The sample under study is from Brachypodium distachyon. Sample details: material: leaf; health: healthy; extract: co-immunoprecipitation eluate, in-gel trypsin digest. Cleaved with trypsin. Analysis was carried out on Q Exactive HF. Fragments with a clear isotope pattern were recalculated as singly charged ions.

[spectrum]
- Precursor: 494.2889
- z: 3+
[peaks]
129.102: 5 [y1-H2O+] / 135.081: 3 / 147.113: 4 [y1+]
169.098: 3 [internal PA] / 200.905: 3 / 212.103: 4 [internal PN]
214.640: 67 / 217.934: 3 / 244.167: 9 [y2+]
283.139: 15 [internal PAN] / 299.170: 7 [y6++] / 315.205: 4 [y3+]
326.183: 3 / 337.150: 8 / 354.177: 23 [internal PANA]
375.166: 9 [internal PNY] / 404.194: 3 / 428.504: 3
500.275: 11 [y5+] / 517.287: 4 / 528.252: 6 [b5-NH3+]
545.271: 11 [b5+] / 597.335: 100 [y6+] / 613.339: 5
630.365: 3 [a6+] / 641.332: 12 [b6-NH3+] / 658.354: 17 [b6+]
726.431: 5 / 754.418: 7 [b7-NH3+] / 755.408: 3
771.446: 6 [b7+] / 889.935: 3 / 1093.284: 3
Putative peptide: LGPNYLLLPANAPK [firm, 99%]
Modifications: none | Monoisotopic mass: 1479.8449 Da | Precursor mass error: -0.1 ppm | Bond coverage: 8 of 13 | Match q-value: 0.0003 | Protein match: Catalase (LOC100826491, I1HA44) | Residues: 356-369 | Taxon: Brachypodium distachyon | Measured neutral mass: 1479.845 Da | Order not shown by the fragments: L1-Y5, A10-N11